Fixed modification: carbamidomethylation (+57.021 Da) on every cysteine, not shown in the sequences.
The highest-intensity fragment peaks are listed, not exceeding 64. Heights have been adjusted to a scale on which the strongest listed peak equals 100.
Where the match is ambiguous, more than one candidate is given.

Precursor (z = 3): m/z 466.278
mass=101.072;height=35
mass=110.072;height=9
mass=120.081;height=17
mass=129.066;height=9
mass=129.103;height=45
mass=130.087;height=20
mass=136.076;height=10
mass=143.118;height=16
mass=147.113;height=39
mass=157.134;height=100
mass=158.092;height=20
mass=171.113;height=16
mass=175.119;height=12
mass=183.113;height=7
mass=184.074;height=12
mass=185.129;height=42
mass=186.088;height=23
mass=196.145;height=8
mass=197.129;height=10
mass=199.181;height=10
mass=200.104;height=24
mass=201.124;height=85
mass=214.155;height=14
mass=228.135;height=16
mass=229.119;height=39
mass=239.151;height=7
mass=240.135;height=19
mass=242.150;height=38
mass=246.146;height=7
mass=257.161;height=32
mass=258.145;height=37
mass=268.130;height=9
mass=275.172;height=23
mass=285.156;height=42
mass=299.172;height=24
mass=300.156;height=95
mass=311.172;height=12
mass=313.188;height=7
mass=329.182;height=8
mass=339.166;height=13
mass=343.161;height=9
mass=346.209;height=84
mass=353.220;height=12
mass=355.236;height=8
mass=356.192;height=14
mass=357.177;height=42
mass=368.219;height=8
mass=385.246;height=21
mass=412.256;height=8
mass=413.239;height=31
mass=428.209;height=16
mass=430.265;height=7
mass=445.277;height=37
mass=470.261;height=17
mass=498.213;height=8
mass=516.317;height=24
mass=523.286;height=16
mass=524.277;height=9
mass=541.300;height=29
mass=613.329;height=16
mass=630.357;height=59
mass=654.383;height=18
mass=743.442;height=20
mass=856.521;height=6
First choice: ALDIQILNAVAQK (0.99)
Modified residues: none | Formula: C62H109N17O19 | Organism: Neurospora crassa | Residues the ladder does not order: A1-L2
Annotation:
- 147.113: y1
- 275.172: y2
- 346.209: y3
- 445.277: y4
- 516.317: y5
- 630.357: y6
- 743.442: y7
- 856.521: y8
- 185.129: b2
- 300.156: b3
- 413.239: b4
- 541.300: b5
- 654.383: b6
- 129.103: y1-H2O
- 130.087: y1-NH3
- 257.161: y2-H2O
- 258.145: y2-NH3
- 329.182: y3-NH3
- 613.329: y6-NH3
- 523.286: b5-H2O
- 524.277: b5-NH3
- 157.134: a2
- 385.246: a4
- 143.118: int AV-CO
- 158.092: int NA-CO
- 171.113: int AV
- 186.088: int NA
- 200.104: int AQ
- 201.124: int LD-CO
- 214.155: int IQ-CO
- 228.135: int LN
- 229.119: int LD
- 242.150: int IQ
- 285.156: int NAV
- 299.172: int LNA
- 355.236: int IQI
- 356.192: int NAVA
- 357.177: int DIQ
- 412.256: int ILNA
- 470.261: int LDIQ
- 101.072: immonium Q

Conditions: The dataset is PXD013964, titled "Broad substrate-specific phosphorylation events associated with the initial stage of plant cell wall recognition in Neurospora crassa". The material is from Neurospora crassa. Experimental condition: strain: FGSC 2489; genotype: wild type; medium: Vogel's salts, pre-grown on 2% sucrose; treatment: D-galacturonic acid + L-rhamnose; dose: 1 mM each; time: 2 minute. Proteins were subjected to digestion with trypsin. Which instrument? Q Exactive.